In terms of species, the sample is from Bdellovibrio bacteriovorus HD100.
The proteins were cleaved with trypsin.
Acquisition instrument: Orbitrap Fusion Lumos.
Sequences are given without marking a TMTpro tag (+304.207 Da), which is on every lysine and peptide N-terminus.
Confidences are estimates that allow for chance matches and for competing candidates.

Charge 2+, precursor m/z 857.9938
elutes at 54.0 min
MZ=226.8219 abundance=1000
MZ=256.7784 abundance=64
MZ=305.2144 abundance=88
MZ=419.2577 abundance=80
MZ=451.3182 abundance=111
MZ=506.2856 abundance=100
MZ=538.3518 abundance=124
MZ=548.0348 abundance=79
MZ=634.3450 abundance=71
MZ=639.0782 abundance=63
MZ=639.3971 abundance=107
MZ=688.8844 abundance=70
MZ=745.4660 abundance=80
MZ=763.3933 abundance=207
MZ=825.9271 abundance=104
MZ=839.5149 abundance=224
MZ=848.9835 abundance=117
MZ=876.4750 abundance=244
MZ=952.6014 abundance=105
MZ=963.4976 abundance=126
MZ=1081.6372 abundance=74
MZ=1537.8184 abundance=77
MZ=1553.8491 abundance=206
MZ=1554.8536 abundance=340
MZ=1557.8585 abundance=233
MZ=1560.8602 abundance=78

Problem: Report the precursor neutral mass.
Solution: In daltons, 1713.973, from (m/z − 1.00728) × 2.

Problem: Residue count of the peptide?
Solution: 10 residues.

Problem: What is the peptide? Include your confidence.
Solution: NSQEISLTSK
P(correct): 99%

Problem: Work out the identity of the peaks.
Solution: intact tag 305.21, b1+ 419.26, y1+ 451.32, b2+ 506.29, y2+ 538.35, b3+ 634.35, y3+ 639.40, b4+ 763.39, y5+ 839.51, prec-H2O++ 848.98, b5+ 876.48, y6+ 952.60, b6+ 963.50, y7+ 1081.64